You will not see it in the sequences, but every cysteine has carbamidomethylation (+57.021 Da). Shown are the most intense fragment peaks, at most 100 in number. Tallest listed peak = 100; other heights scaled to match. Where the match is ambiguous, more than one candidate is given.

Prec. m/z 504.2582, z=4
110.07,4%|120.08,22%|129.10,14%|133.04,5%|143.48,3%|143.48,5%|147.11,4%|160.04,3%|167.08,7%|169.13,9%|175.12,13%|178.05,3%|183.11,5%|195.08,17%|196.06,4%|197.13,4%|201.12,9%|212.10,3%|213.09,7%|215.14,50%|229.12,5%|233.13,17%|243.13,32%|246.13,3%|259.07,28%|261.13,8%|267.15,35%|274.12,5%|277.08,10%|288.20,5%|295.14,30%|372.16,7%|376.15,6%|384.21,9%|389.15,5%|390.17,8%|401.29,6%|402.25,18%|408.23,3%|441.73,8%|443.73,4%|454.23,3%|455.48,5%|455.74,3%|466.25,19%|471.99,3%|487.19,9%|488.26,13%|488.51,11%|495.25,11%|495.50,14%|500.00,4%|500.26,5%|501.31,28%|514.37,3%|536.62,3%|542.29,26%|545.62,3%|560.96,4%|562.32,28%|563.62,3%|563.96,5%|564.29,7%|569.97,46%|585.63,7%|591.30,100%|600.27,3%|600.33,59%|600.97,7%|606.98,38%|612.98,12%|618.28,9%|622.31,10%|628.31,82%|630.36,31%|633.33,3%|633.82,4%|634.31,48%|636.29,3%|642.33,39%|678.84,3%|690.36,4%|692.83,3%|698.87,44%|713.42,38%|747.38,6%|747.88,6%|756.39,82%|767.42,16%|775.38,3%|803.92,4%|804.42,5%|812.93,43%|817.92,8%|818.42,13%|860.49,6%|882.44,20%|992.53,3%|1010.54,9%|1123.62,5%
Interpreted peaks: 175.12 [y1]; 288.20 [y2]; 402.25 [y3]; 501.31 [y4]; 630.36 [y5]; 767.42 [y6]; 384.21 [y6(2+)]; 882.44 [y7]; 441.73 [y7(2+)]; 1010.54 [y8]; 1123.62 [y9]; 562.32 [y9(2+)]; 642.33 [y10(2+)]; 698.87 [y11(2+)]; 466.25 [y11(3+)]; 756.39 [y12(2+)]; 812.93 [y13(2+)]; 542.29 [y13(3+)]; 591.30 [y14(3+)]; 443.73 [y14(4+)]; 634.31 [y15(3+)]; 243.13 [b2]; 390.17 [b3]; 618.28 [b5]; 692.83 [b11(2+)]; 992.53 [y8-H2O]; 633.33 [y10-H2O(2+)]; 633.82 [y10-NH3(2+)]; 690.36 [y11-NH3(2+)]; 747.38 [y12-H2O(2+)]; 747.88 [y12-NH3(2+)]; 803.92 [y13-H2O(2+)]; 804.42 [y13-NH3(2+)]; 372.16 [b3-H2O]; 600.27 [b5-H2O]; 215.14 [a2]; 488.26 [parent-CH4SO(4+)]; 500.00 [parent-NH3(4+)]; 201.12 [int. LD-CO]; 229.12 [int. LD]; 233.13 [int. M(ox)L-CO]; 246.13 [int. LC-CO]; 259.07 [int. EM(ox)-H2O]; 261.13 [int. M(ox)L]; 274.12 [int. LC]; 277.08 [int. EM(ox)]; 376.15 [int. M(ox)LD]; 389.15 [int. DLC]; 110.07 [imm H]; 133.04 [imm C(cam)]; 488.51 [parent-CH4SO(4+) isotope]; 500.26 [parent-NH3(4+) isotope]
Top candidate: IEM(ox)LDLCLKDHEVNIR
Confidence: 99%
Alternative assignments: none in contention
Formula: C85H144N24O28S2 | Calculated monoisotopic mass: 2013.0023 Da | Error: +0.7 ppm | Share of listed intensity explained: 60% | Order not fixed by the main ion series: none

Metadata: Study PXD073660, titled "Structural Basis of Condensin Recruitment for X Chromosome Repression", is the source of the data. Sampled organism(s): Caenorhabditis elegans. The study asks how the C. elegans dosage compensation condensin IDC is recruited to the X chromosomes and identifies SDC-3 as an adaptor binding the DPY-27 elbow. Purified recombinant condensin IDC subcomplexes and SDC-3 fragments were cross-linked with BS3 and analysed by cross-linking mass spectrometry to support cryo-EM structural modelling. Recorded for this sample: treatment: BS3 cross-linking; dose: 0.5 mM BS3; extract: in-gel trypsin digest of cross-linked bands. The digest was prepared with trypsin. Source instrument: Orbitrap Ascend.